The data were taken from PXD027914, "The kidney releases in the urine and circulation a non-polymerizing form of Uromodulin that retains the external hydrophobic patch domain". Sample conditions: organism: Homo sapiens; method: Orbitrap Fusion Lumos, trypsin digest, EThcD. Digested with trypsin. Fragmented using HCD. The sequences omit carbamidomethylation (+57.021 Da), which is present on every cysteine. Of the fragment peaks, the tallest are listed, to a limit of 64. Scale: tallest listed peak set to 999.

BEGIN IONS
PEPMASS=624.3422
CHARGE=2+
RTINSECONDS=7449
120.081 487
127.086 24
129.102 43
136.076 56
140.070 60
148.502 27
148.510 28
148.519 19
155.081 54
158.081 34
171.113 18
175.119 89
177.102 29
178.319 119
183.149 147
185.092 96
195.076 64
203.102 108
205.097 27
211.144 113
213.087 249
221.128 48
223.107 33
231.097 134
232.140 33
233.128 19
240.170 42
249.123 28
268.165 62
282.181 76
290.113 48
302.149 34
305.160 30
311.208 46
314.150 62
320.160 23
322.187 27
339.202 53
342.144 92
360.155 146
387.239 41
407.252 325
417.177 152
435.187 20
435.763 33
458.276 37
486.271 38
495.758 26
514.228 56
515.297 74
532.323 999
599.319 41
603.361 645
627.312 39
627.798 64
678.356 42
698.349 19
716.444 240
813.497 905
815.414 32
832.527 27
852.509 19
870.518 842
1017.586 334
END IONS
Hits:
1. ETFGPLAPLFR, almost certain, 99%
Molecular formula: C60H90N14O15
Mass error: -0.9 ppm
Bonds covered: 8 of 10
Cleavage: one end was not made by the enzyme
Order not fixed by the main ion series: E1-T2, P8-L9
Assigned peaks: y4 (532.32); y7 (813.50); y8 (870.52); y5 (603.36); imm(F) (120.08); y9 (1017.59); y7(2+) (407.25); b2-H2O (213.09); y6 (716.44); b4-H2O (417.18); int PL-CO (183.15); b3-H2O (360.16); b2 (231.10); int PL (211.14); a2 (203.10); y1 (175.12); int PLA (282.18); y4-NH3 (515.30); int GPL (268.17); b5-H2O (514.23); int GP (155.08); int GPLA (339.20); int TF-CO (221.13); b6-H2O (627.31); int FGP (302.15); y8(2+) (435.76); y2-NH3 (305.16); int FG-CO (177.10); int TF (249.12); int FG (205.10); y2 (322.19); int GP-CO (127.09); b4 (435.19); b7-H2O (698.35)